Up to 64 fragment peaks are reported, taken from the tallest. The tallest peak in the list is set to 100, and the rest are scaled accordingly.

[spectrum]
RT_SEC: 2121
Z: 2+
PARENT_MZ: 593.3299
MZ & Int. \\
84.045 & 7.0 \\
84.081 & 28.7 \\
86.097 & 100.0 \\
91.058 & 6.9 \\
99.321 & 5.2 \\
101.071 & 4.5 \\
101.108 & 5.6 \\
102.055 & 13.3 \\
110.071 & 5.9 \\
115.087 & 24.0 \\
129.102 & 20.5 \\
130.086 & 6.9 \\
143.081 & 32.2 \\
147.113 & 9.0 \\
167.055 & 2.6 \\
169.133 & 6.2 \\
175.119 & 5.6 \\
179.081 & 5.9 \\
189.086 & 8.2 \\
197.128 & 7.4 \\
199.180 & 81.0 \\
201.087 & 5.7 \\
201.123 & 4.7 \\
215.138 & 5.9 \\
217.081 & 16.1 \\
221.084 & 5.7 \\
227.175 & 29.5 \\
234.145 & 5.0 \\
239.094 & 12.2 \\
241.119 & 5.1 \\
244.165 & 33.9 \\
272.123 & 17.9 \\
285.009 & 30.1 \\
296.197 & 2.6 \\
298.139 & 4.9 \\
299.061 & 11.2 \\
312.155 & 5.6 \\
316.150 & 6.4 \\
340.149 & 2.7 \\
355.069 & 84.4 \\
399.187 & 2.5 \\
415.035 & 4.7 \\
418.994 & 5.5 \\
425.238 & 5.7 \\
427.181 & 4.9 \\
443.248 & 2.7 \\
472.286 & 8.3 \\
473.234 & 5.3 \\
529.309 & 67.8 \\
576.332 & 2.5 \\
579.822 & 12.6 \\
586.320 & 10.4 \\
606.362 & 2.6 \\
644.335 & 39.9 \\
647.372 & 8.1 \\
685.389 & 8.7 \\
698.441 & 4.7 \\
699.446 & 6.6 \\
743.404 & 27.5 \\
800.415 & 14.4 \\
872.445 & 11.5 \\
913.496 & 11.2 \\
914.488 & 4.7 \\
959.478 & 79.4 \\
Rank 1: LLSEVDGPISR [99%]
Modifications: none | Chemical formula: C51H88N14O18 | Explained intensity: 53% | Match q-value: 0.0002 | Source protein: Putative ATP-dependent RNA helicase YLR419W (YLR419W, Q06698) | Organism: Saccharomyces cerevisiae
Fragment matches: {"imm. E-H2O": 84.045, "imm. L/I": 86.097, "imm. E": 102.055, "y1": 175.119, "int SE-CO": 189.086, "a2": 199.180, "int LS": 201.123, "int SE": 217.081, "b2": 227.175, "int VDG": 272.123, "b3-H2O": 296.197, "int SEV-H2O": 298.139, "int SEV": 316.150, "b4-H2O": 425.238, "b4": 443.248, "y4": 472.286, "y5": 529.309, "y6": 644.335, "y7": 743.404, "y8": 872.445, "y9": 959.478}

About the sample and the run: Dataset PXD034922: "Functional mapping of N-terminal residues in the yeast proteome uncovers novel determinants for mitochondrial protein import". Species of origin: Saccharomyces cerevisiae. IgG affinity purification of protein A-tagged NAT subunits with ribosomes; overnight trypsin digestion; nanoLC C18 50 cm column, 98 min gradient; Q Exactive Plus, positive mode, Top20 data-dependent HCD. Conditions of this sample: strain: BY4741; material: cells; genotype: ARD1-protein A tagged; treatment: bait Ard1p (NatA); extract: IgG affinity purification of translating ribosomes (sel-TRAP). The digest was prepared with trypsin. Fragmentation was done with HCD.